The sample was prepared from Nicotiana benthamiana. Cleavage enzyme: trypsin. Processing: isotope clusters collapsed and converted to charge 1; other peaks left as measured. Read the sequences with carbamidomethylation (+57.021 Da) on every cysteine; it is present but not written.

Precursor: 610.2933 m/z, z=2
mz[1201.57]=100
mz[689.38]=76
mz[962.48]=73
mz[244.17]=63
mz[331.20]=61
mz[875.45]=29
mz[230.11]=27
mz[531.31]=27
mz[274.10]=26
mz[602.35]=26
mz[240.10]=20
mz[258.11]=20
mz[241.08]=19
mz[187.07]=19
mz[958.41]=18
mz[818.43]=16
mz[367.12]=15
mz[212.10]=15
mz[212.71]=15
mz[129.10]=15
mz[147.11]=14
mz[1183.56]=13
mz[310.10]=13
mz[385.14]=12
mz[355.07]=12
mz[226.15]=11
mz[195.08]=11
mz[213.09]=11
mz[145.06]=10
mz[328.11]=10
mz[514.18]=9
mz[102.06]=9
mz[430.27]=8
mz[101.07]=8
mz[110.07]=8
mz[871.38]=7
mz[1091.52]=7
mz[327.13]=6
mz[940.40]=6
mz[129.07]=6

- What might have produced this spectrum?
  1. QESGESATVSPK	firm, 99%

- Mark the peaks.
  * 101.07 = a1
* 102.06 = immonium E
* 129.10 = y1-18
* 145.06 = internal-SG
* 147.11 = y1
* 187.07 = internal-GE
* 226.15 = y2-18
* 230.11 = a2
* 240.10 = b2-18
* 241.08 = b2-17
* 244.17 = y2
* 258.11 = b2
* 274.10 = internal-ESG
* 327.13 = b3-18
* 328.11 = b3-17
* 331.20 = y3
* 385.14 = b4-17
* 430.27 = y4
* 514.18 = b5-17
* 531.31 = y5
* 602.35 = y6
* 689.38 = y7
* 818.43 = y8
* 871.38 = b9-18
* 875.45 = y9
* 958.41 = b10-18
* 962.48 = y10
* 1091.52 = y11

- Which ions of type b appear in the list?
  b2.

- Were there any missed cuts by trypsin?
  No.

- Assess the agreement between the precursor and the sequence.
  Calculated m/z: 610.2937; error: -0.6 ppm.